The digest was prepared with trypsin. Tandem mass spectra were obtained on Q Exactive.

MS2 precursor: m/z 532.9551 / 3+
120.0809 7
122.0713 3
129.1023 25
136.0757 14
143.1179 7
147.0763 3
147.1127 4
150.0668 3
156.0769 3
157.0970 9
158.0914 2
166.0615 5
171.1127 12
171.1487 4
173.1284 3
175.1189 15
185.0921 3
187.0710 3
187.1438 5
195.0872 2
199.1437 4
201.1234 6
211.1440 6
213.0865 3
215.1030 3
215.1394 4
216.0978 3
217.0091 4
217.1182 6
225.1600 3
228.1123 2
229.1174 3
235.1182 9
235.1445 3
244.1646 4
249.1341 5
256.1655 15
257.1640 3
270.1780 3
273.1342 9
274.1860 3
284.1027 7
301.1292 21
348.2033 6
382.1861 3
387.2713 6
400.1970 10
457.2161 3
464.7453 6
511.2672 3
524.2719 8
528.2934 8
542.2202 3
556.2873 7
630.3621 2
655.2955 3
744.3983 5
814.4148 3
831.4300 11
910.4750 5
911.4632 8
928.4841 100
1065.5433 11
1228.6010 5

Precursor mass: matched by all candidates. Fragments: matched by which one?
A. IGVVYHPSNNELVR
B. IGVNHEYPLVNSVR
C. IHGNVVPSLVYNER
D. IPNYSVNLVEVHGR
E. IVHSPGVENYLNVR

The answer is IGVVYHPSNNELVR, option A.

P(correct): 99%
Fragment ions: 129.1023 int(GV-CO); 136.0757 imm(Y); 143.1179 a2; 157.0970 int(GV); 158.0914 y1-NH3; 171.1127 b2; 171.1487 int(VV-CO); 175.1189 y1; 185.0921 int(PS); 199.1437 int(VV); 235.1182 int(HP); 256.1655 int(GVV); 257.1640 y2-NH3; 270.1780 b3; 273.1342 int(YH-CO); 274.1860 y2; 301.1292 int(YH); 387.2713 y3; 400.1970 int(VYH); 464.7453 y8^2+; 524.2719 y9-H2O^2+; 542.2202 int(PSNNE); 630.3621 y5; 744.3983 y6; 831.4300 y7; 910.4750 y8-H2O; 911.4632 y8-NH3; 928.4841 y8; 1065.5433 y9; 1228.6010 y10